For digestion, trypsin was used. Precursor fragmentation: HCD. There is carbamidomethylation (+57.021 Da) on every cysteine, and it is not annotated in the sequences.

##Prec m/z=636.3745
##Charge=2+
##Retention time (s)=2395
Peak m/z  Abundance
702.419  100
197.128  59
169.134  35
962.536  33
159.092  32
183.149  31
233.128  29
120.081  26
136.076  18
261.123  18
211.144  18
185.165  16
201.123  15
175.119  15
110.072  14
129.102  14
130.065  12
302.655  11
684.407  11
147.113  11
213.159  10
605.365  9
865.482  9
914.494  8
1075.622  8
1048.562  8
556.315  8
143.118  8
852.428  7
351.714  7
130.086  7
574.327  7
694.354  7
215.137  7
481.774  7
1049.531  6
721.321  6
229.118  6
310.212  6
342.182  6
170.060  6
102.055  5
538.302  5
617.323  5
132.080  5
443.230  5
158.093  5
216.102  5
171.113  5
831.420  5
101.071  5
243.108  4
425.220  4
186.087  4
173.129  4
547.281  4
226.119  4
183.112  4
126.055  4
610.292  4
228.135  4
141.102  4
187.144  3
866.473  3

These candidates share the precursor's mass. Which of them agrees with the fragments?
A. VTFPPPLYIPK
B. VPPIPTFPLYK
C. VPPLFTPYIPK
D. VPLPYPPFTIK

Answer: D

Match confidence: very strong
Fragment annotation: 120.08 is imm. F | 129.10 is y(1)-H2O | 130.09 is y(1)-NH3 | 136.08 is imm. Y | 147.11 is y(1) | 169.13 is a(2) | 183.15 is internal-PL-CO | 187.14 is internal-TI-CO | 197.13 is b(2) | 211.14 is internal-PL | 215.14 is internal-TI | 233.13 is internal-PY-CO | 261.12 is internal-PY | 310.21 is b(3) | 342.18 is internal-PPF | 351.71 is y(6)^2 | 443.23 is internal-PPFT | 481.77 is y(8)^2 | 556.32 is internal-PPFTI | 605.37 is y(5) | 684.41 is y(6)-H2O | 702.42 is y(6) | 865.48 is y(7) | 962.54 is y(8) | 1075.62 is y(9)